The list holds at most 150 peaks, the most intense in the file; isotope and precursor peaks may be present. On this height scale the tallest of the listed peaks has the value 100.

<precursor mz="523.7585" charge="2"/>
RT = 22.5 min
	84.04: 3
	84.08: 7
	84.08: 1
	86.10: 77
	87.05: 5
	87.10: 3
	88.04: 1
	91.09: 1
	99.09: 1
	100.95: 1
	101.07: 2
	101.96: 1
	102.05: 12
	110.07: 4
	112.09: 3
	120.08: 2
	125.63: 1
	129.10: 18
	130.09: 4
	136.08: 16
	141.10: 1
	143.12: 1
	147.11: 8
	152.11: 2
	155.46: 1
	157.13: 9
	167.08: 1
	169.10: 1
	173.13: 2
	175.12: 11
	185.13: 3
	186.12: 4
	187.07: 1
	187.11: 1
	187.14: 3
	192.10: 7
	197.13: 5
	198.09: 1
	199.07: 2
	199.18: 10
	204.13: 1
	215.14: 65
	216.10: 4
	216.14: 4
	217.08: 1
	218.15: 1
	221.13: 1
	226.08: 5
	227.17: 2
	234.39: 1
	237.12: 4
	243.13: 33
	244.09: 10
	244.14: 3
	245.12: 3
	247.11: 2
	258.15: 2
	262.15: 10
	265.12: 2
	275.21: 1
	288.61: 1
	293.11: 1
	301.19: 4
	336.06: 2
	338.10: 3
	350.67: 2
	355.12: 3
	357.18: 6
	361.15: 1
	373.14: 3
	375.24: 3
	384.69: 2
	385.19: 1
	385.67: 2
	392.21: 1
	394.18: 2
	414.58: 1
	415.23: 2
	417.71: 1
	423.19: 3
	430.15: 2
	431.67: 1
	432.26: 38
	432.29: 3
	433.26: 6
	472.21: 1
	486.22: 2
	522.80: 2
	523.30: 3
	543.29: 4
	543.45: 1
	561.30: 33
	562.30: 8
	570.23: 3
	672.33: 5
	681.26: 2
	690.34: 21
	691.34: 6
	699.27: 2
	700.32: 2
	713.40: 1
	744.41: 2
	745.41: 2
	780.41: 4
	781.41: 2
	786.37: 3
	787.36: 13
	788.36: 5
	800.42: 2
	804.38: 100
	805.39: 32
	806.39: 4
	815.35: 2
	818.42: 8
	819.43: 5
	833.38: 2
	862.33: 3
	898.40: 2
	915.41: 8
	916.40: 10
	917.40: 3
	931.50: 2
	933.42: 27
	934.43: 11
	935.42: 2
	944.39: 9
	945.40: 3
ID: LENEEGLSR (confidence 0.99)
Modified residues: none | Chemical formula: C42H71N13O18 | Matched intensity: 72% | Backbone bonds with an ion: 8 of 8 | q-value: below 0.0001 | Measured neutral mass: 1045.502 Da | Order not fixed by the main ion series: none
Explained peaks: y_1 +R at 175.12, y_2 +S at 262.15, y_3 +L at 375.24, y_4 +G at 432.26, y_5 +E at 561.30, y_6 +E at 690.34, y_7 +N at 804.38, y_8 +E at 933.42, b_2 +LE at 243.13, b_3 +N at 357.18, b_4 +E at 486.22, y_2-H2O at 244.14, y_2-NH3 at 245.12, y_4-NH3 at 415.23, y_5-H2O at 543.29, y_6-H2O at 672.33, y_7-H2O at 786.37, y_7-NH3 at 787.36, y_7-NH3++ at 394.18, y_8-H2O at 915.41, y_8-NH3 at 916.40, a_2 at 215.14, int(EG) at 187.07, int(EN-CO) at 216.10, int(EN-H2O) at 226.08, int(EN) at 244.09, int(GLS) at 258.15, int(ENE-H2O) at 355.12, int(ENE) at 373.14, int(NEEG) at 430.15, immonium E-H2O at 84.04, immonium L/I at 86.10, immonium N at 87.05, immonium E at 102.05, immonium R-NH3 at 112.09, immonium L/I iso1 at 87.10, a_2 iso1 at 216.14, y_4 iso1 at 433.26, y_5 iso1 at 562.30, y_6 iso1 at 691.34, y_7-NH3 iso1 at 788.36, y_7 iso1 at 805.39, y_7 iso2 at 806.39, y_8-NH3 iso1 at 917.40, y_8 iso1 at 934.43

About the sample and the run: The sample was taken from Prevotella intermedia ATCC 25611 = DSM 20706. The digesting enzyme was trypsin. The data come from Orbitrap Fusion Lumos.